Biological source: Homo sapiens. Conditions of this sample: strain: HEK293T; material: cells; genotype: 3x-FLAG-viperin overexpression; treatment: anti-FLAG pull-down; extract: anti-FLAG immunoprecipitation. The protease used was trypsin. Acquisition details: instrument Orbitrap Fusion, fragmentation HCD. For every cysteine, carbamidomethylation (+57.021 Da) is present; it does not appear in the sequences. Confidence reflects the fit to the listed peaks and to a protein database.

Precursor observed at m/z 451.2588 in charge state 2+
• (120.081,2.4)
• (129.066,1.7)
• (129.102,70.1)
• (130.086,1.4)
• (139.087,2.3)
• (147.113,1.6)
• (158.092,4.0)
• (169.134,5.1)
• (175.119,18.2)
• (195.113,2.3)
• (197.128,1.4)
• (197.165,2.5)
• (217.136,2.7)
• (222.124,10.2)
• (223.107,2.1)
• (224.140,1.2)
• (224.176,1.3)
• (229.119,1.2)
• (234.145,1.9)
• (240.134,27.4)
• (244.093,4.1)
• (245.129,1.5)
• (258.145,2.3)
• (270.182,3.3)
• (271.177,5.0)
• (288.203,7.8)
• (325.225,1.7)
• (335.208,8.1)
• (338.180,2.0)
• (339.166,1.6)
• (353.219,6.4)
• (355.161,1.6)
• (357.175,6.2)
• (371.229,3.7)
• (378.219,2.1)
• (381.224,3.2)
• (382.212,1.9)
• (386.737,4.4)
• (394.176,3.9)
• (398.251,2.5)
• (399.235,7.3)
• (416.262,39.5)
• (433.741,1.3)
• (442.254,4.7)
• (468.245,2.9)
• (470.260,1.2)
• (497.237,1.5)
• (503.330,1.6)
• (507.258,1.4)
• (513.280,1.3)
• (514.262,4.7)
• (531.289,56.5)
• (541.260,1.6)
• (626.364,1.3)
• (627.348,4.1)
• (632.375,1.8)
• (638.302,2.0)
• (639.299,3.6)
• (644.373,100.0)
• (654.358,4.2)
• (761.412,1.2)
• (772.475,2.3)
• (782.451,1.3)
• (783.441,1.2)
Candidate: EKLDQLR
Probability: 50%
Other contenders: EKLDQIR 50%
Measured neutral mass: 900.503 Da
Identified fragments for the leading candidate: {"175.119": "y1", "288.203": "y2", "416.262": "y3", "531.289": "y4", "644.373": "y5", "772.475": "y6", "386.737": "y6^2", "258.145": "b2", "371.229": "b3", "158.092": "y1-NH3", "271.177": "y2-NH3", "398.251": "y3-H2O", "399.235": "y3-NH3", "513.280": "y4-H2O", "514.262": "y4-NH3", "626.364": "y5-H2O", "627.348": "y5-NH3", "240.134": "b2-H2O", "353.219": "b3-H2O", "468.245": "b4-H2O", "442.254": "precursor-H2O^2", "229.119": "int. LD", "244.093": "int. DQ", "357.175": "int. LDQ", "470.260": "int. LDQL"}